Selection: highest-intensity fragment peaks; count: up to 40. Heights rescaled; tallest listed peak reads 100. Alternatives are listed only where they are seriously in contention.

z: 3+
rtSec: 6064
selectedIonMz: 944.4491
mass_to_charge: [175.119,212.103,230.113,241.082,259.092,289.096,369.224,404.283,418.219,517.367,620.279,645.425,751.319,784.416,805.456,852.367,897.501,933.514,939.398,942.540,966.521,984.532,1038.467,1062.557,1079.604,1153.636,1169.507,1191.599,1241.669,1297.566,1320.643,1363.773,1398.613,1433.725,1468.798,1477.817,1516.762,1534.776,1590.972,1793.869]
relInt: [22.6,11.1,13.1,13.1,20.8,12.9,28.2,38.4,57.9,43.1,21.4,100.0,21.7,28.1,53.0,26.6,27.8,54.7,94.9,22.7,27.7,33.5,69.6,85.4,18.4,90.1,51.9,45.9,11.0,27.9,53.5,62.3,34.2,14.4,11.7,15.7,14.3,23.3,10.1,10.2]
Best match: (tmtpro)-VLQC(cam)QEEELTQMVSTMSDGWR, probability 99%
PTMs: a TMTpro tag on the N-terminus and carbamidomethylation on C4
Formula: C112[13C]7H192N30[15N]2O41S3
Share of listed intensity explained: 73%
Bond coverage: 18 of 20
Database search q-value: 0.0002
Observed mass: 2830.325 Da
What each peak is: 175.119 y1, 212.103 internal TQ-H2O, 230.113 internal TQ, 241.082 internal EE-H2O, 259.092 internal EE, 289.096 internal QC(cam), 404.283 b1, 418.219 y3, 517.367 b2, 620.279 y5, 645.425 b3, 751.319 y6, 805.456 b4, 852.367 y7, 933.514 b5, 939.398 y8, 1038.467 y9, 1062.557 b6, 1169.507 y10, 1191.599 b7, 1297.566 y11, 1320.643 b8, 1398.613 y12, 1433.725 b9, 1516.762 b10-H2O, 1534.776 b10, 1793.869 b12
Probably co-isolated: (tmtpro)-FSTSGLSISGLNPLPNPSYLLPPR, 3+, precursor 944.53. Ions: 369.224 y3, 784.416 b5, 897.501 b6, 942.540 y8, 984.532 b7, 1153.636 y10, 1241.669 b10, 1363.773 y12, 1468.798 b12, 1477.817 y13

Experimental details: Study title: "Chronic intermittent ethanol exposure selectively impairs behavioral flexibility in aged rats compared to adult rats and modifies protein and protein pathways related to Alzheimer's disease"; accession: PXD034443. Species of origin: Rattus norvegicus. Conditions of this sample: material: hippocampus; time: young adult (8 weeks old at start); tmt mix: ethanol gavage and water gavage rats; fraction: 23. Enzymatic digestion was performed using trypsin. Spectra from Q Exactive HF.